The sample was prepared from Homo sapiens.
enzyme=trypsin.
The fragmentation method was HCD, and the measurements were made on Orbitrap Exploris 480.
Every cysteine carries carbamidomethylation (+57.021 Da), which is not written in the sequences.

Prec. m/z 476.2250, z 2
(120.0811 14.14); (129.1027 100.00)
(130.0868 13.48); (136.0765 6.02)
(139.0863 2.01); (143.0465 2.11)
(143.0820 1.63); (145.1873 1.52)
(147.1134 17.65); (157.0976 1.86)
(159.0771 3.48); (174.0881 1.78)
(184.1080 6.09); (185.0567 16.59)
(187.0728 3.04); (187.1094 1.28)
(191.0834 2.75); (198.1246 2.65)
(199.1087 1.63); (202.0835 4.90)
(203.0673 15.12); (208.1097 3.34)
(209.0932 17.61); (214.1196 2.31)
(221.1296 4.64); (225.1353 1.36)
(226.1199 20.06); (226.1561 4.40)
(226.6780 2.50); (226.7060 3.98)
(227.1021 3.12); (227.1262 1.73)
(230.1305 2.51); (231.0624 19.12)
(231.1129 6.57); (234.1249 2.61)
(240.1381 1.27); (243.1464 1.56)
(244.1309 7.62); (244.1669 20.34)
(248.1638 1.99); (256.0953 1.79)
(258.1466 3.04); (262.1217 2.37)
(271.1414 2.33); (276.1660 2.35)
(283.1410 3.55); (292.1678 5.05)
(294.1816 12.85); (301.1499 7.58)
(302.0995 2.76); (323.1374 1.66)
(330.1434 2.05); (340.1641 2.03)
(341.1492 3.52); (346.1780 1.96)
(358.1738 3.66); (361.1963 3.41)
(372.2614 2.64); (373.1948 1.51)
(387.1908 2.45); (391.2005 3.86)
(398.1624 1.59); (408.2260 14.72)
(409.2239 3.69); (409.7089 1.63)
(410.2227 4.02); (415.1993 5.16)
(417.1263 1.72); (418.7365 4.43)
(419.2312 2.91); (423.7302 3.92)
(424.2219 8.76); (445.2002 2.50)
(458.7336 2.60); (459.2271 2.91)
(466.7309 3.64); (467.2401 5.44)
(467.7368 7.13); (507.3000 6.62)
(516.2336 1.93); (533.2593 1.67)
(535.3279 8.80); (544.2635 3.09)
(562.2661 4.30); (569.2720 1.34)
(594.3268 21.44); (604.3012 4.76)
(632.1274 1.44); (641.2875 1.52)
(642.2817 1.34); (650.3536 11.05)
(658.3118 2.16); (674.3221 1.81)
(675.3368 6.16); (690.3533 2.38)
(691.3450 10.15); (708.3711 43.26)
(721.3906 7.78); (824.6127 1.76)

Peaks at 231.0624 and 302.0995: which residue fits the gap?
The spacing comes out at 71.0371. That corresponds to alanine (A), residue mass 71.0371.

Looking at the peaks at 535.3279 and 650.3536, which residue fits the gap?
The gap amounts to 115.0257; the matching residue is aspartate (D) at residue mass 115.0269.

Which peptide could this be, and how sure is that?
1. DDADYKPK	secure, 99%

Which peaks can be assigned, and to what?
* 147.1134 = y_1
* 244.1669 = y_2
* 372.2614 = y_3
* 535.3279 = y_4
* 650.3536 = y_5
* 721.3906 = y_6
* 361.1963 = y_6²⁺
* 231.0624 = b_2
* 302.0995 = b_3
* 417.1263 = b_4
* 129.1027 = y_1-H2O
* 130.0868 = y_1-NH3
* 226.1561 = y_2-H2O
* 409.7089 = y_7-H2O²⁺
* 203.0673 = a_2
* 136.0765 = imm Y

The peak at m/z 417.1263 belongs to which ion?
The peak at m/z 417.1263 is assigned to b_4, which represents the first 4 residues (DDAD), charge 1+.

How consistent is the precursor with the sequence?
Theoretical m/z 476.2245; mass error +1.0 ppm.